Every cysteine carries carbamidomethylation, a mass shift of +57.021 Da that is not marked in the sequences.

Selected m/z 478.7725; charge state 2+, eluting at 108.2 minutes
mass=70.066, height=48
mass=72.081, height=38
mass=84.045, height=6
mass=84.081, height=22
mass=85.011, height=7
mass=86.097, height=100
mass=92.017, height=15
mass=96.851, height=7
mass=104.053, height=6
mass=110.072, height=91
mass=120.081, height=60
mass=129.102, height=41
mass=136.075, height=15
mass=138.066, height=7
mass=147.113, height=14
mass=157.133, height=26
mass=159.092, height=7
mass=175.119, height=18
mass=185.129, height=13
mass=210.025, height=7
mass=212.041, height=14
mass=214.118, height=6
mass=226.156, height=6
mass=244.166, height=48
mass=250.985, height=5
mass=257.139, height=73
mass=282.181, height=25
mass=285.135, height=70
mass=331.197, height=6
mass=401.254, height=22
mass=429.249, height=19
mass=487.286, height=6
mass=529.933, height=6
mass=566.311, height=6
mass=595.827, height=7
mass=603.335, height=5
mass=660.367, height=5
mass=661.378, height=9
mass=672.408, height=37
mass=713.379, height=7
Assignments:
mz,ion
70.066,imm(P)
84.081,imm(K-NH3)
86.097,imm(L/I)
110.072,imm(H)
120.081,imm(F)
129.102,y1-H2O
147.113,y1
157.133,int(LA-CO)
185.129,int(LA)
226.156,y2-H2O
244.166,y2
257.139,a2
282.181,int(PLA)
285.135,b2
429.249,int(FPLA)
566.311,b5
672.408,y6
713.379,b6
Putative IDs:
1) HFPLAFPK (confidence 99%)
Modified residues: none; Elemental formula: C49H69N11O9; Theoretical neutral mass: 955.5280 Da; Matched intensity: 76%; Bonds covered: 4 of 7; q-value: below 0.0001; Protein: ProQ/FinO domain-containing protein (PA2582, Q9I0Q4); Taxon: Pseudomonas aeruginosa; Neutral mass: 955.530 Da

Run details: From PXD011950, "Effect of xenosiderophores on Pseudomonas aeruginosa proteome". Sample species: Pseudomonas aeruginosa PAO1. Recorded for this sample: strain: PAO1; material: cell lysate; medium: iron-starvation medium. Digestion was done with trypsin. Note that the instrument was Q Exactive.